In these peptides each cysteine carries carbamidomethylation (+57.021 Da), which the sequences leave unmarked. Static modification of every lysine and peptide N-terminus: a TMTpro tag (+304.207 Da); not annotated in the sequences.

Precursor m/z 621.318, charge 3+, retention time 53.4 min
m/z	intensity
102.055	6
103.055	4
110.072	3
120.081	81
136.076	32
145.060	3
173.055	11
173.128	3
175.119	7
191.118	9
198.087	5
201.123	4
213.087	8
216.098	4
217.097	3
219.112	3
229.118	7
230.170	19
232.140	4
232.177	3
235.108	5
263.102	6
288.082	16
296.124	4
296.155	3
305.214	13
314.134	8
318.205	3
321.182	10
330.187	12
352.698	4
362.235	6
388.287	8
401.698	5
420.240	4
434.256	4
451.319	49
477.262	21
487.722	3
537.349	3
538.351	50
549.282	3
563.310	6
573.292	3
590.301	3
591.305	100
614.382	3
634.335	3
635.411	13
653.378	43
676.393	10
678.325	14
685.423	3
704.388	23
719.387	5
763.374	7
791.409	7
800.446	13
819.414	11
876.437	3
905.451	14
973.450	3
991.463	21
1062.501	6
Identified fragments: b3 at 591.305, imm F at 120.081, y2 at 538.351, y1 at 451.319, y3 at 653.378, b4 at 704.388, b2 at 477.262, b7 at 991.463, internal-N(deam)GD at 288.082, whole tag at 305.214, y4 at 800.446, internal-N(deam)G at 173.055, b5 at 819.414, a4 at 676.393, internal-AF-CO at 191.118, internal-IN(deam) at 229.118, internal-FD at 263.102, b1 at 362.235, b8 at 1062.501, a3 at 563.310, internal-FD-CO at 235.108, internal-IN(deam)-CO at 201.123, internal-N(deam)G-CO at 145.060, internal-AF at 219.112, b3-H2O at 573.292, b6 at 876.437, b7-H2O at 973.450
First choice: GDNIN(deam)GDAFDSK
Estimated confidence: secure
PTMs: deamidation on N5 | Formula: C67[13C]14H126N16[15N]4O29 | Calculated monoisotopic mass: 1860.9351 Da | Backbone bonds with an ion: 11 of 11 | Neutral mass: 1860.932 Da | Stretches of unproven order: none

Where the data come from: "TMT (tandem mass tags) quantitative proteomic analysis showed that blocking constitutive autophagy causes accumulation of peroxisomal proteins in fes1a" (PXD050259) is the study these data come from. The sample was prepared from Arabidopsis thaliana. Experimental condition: material: seedlings; medium: MS solid medium. The protease used was trypsin. Tandem mass spectra were obtained on Q Exactive HF by means of HCD fragmentation.